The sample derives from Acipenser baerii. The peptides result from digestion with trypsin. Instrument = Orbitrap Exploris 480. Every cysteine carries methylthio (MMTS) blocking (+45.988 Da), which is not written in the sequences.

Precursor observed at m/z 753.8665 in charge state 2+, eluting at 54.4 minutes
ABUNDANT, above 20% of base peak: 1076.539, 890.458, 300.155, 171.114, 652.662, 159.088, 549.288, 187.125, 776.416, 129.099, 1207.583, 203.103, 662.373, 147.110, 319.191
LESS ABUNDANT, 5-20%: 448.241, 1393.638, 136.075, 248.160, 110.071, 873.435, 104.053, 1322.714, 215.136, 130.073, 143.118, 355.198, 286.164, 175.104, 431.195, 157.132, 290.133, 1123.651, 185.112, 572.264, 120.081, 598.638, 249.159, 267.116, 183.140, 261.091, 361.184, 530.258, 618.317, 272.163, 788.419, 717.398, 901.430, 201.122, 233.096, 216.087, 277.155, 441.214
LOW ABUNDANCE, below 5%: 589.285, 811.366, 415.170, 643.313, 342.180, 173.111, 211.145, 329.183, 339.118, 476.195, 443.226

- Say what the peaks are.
  248.160 = y2, 448.241 = y4, 549.288 = y5, 662.373 = y6, 776.416 = y7, 890.458 = y8, 1076.539 = y9, 1207.583 = y10, 1393.638 = y12, 171.114 = b2, 300.155 = b3, 431.195 = b4, 873.435 = y8-NH3, 530.258 = y9-NH3^2, 143.118 = a2, 272.163 = a3, 233.096 = EM-CO internal, 261.091 = EM internal, 329.183 = NLT internal, 342.180 = NNL internal, 415.170 = WNN internal, 443.226 = NNLT internal, 104.053 = immonium M

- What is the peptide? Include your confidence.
  LGEMWNNLTEATK
Conf.: almost certain

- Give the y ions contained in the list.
  y2, y4, y5, y6, y7, y8, y9, y10 and y12.

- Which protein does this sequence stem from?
  Mitochondrial ornithine transporter 1 (EOD39_14473, A0A662YKZ4, Acipenser ruthenus), residues 128 to 140 (other genes whose proteins hold it: 2).

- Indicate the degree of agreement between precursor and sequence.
  A theoretical m/z of 753.8665 puts the error at 0.0 ppm.

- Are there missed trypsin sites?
  There are none.